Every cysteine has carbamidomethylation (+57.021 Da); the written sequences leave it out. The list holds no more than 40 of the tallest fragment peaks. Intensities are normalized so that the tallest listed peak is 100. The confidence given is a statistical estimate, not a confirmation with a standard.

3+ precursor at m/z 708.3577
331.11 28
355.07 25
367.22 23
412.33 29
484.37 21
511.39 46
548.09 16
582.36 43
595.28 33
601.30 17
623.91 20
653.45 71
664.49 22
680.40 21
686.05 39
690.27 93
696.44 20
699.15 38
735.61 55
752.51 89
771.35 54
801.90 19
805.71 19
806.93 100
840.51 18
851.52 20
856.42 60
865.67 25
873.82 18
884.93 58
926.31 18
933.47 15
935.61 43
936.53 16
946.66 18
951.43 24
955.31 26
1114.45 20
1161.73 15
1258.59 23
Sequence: CAVSSLSDMYSGIVAAVGSLK(+8.01)
Probability correct: 99%
Modifications: a heavy SILAC label on K21; Precursor error: -0.8 ppm; Cleavages seen: 12 of 20; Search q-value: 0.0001; Protein match: Citrate synthase (citZ, A0A0H3K8Z0); Residues: 195-215; Organism: Staphylococcus aureus; Order not fixed by the main ion series: C1-A2, S4-M9, S19-K21
Annotation: 806.93 (b16^2), 752.51 (y8), 653.45 (y7), 856.42 (b17^2), 884.93 (b18^2), 771.35 (b15^2), 511.39 (y5), 582.36 (y6), 686.05 (b13^2), 412.33 (y4), 331.11 (b3), 865.67 (y9), 951.43 (b9), 1258.59 (b12), 1114.45 (b10), 946.66 (y19^2), 601.30 (b11^2), 933.47 (b9-18)

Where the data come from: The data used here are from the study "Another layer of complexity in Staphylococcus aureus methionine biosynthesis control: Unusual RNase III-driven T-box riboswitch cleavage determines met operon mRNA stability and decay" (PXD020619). Taxon: Staphylococcus aureus subsp. aureus str. Newman. Sample details: strain: Newman; material: cells; medium: chemically defined medium without methionine; treatment: methionine addition after methionine deprivation; dose: 10 mM methionine. The protein sample was treated with trypsin for digestion. Low-resolution MS/MS; allow 0.5 m/z on fragment masses.